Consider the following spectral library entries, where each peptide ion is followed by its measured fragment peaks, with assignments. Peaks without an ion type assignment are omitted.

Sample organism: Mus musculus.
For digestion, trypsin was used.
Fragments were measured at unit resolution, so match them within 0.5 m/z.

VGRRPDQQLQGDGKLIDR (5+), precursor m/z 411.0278
175.1	31	y1
290.2	12	y2
323.0	10	y5(2+)
341.3	100	b6(2+)
351.4	15	y6(2+) or b9(3+)
403.3	34	y3
404.3	6	y3 13C
405.4	38	b7(2+)
437.4	17	y8(2+)
469.4	64	b4 or b8(2+)
516.4	59	y4
517.4	15	y4 13C
525.7	11	b9(2+)
701.5	10	y6
809.5	4	b7
Estimated probability: 99%

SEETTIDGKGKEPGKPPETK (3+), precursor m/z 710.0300
189.1	40	a2
217.1	45	b2
248.2	14	y2
346.2	15	b3
474.1	19	y4
571.4	100	y5
572.3	23	y5 13C
648.7	24	y12(2+)
677.1	40	y13(2+)
734.6	27	y14(2+)
791.2	21	y15(2+)
841.5	11	y16(2+)
853.5	47	y8
854.5	18	y8 13C
892.2	39	y17(2+)
956.8	20	y18(2+)
Estimated probability: 99%

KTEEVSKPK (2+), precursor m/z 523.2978
129.1	100	y1-H2O
147.2	9	y1
212.1	6	b2-H2O
213.1	8	b2-NH3
226.2	18	y2-H2O
230.2	12	b2
244.2	56	y2
459.2	35	y4
514.4	18	precursor-H2O(2+)
558.4	16	y5
587.3	10	b5
674.4	10	b6
802.4	17	b7
803.4	8	b7 13C
816.5	37	y7
817.5	9	y7 13C
900.5	9	y8-NH3
917.5	48	y8
918.5	22	y8 13C
Estimated probability: 99%